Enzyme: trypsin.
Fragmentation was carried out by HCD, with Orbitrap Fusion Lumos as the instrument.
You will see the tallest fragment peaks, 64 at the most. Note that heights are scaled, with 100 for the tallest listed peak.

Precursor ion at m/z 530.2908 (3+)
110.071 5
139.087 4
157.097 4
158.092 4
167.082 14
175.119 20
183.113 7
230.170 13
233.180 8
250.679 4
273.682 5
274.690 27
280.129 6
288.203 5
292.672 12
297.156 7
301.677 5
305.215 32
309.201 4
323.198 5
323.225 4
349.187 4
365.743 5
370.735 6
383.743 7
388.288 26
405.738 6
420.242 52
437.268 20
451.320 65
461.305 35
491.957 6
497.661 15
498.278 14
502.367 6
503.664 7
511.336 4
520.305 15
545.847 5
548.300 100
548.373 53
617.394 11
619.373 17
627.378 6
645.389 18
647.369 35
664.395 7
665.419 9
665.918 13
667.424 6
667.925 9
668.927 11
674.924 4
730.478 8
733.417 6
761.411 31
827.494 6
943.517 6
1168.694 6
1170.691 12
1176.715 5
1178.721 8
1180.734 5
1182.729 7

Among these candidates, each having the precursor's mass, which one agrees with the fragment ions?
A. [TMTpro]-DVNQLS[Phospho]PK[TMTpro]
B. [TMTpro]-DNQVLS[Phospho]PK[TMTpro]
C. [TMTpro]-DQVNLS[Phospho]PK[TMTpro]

C. In terms of matched b and y ions, the counts are 5 for A, 5 for B and 7 for C.

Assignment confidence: almost certain, 99%
Identified fragments: y1 (451.320), y2 (548.373), y2²⁺ (274.690), b1 (420.242), b2 (548.300), b3 (647.369), b4 (761.411), y3-H3PO4 (617.394), y3-H3PO4²⁺ (309.201), y3-H2O²⁺ (349.187), y4-H3PO4 (730.478), y4-H3PO4²⁺ (365.743), b6-H3PO4 (943.517), a2 (520.305), a3 (619.373), a4 (733.417), intact tag (305.215)